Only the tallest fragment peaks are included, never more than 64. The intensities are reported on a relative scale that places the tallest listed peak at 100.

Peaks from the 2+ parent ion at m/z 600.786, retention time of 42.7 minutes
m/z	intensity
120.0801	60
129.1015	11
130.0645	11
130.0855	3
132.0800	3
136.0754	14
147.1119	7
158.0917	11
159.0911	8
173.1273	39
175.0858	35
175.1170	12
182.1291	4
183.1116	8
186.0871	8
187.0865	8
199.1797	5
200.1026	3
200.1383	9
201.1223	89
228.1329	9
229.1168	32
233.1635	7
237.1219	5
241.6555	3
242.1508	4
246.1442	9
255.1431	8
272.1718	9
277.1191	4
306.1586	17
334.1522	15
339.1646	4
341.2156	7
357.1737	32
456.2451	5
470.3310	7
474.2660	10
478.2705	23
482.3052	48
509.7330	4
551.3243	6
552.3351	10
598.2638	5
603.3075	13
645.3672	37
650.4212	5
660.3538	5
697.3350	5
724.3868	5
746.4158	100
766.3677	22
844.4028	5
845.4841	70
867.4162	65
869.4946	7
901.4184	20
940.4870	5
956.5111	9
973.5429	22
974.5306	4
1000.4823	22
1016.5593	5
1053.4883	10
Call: FWTYEGLER 0.99
Molecular formula: C57H77N13O16 | Share of listed intensity explained: 25% | Backbone bonds with an ion: 6 of 8 | Protein: MOG interacting and ectopic P-granules protein 1 (mep-1, Q21502) | Position in protein: 762-770 | Species: Caenorhabditis elegans | Observed mass: 1199.557 Da
Peaks accounted for: F immonium (120.0801), Y immonium (136.0754), y1-NH3+ (158.0917), W immonium (159.0911), y1+ (175.1170), a2+ (306.1586), b2+ (334.1522), y4+ (474.2660), b4+ (598.2638), y5+ (603.3075), y6+ (766.3677), y7+ (867.4162), y8+ (1053.4883)

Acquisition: Sample origin: Caenorhabditis elegans. Proteolysis: trypsin. Acquisition: HCD on Orbitrap Exploris 480.